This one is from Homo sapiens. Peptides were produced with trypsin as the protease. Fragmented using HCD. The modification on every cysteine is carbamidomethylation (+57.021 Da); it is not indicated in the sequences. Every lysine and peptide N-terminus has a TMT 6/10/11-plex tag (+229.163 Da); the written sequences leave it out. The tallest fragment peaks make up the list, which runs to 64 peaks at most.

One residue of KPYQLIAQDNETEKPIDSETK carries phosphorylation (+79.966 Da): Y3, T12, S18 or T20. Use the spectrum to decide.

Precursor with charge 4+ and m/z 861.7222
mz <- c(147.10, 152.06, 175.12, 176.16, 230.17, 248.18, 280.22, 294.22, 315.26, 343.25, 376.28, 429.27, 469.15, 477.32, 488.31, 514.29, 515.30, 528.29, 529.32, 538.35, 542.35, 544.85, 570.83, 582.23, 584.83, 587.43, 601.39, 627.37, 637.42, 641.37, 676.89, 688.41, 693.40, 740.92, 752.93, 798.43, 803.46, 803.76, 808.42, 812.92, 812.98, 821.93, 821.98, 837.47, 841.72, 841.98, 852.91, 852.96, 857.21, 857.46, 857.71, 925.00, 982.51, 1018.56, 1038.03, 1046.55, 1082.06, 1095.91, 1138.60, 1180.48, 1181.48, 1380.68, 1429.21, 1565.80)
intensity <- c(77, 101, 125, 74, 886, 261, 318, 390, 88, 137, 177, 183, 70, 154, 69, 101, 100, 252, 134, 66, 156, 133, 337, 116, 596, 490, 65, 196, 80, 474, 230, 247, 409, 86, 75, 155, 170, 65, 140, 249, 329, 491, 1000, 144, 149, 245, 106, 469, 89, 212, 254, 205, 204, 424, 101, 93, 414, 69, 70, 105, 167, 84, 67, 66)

The modification is placed on Y3, which gives KPY(+79.97)QLIAQDNETEKPIDSETK. The signal assigned to b5^2+ at 584.83, b6^2+ at 641.37 and y15^2+ at 1082.06 is compatible with Y3 and not with T12. Y3, not S18, is consistent with b5^2+ at 584.83, b6^2+ at 641.37 and y7 at 1018.56. The evidence from b5^2+ at 584.83, b6^2+ at 641.37 and y7 at 1018.56 fits Y3 and not T20.

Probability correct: 99%
Labelled peaks: y1 (376.28) | y2 (477.32) | y4 (693.40) | y5 (808.42) | y7 (1018.56) | y8^2+ (688.41) | y9^2+ (752.93) | y10^2+ (803.46) | y12^2+ (925.00) | y13^2+ (982.51) | y14^2+ (1046.55) | y15^2+ (1082.06) | y16^2+ (1138.60) | y20^2+ (1429.21) | b1 (587.43) | b1^2+ (294.22) | b4^2+ (528.29) | b5^2+ (584.83) | b6^2+ (641.37) | b7^2+ (676.89) | b8^2+ (740.92) | b9^2+ (798.43) | y14-NH3^2+ (1038.03) | p-H2O^4+ (857.21) | p-NH3^4+ (857.46) | int. PY(+79.97)Q (469.15) | int. PY(+79.97)QL (582.23) | cleaved tag (230.17) | p-NH3^4+ isotope (857.71)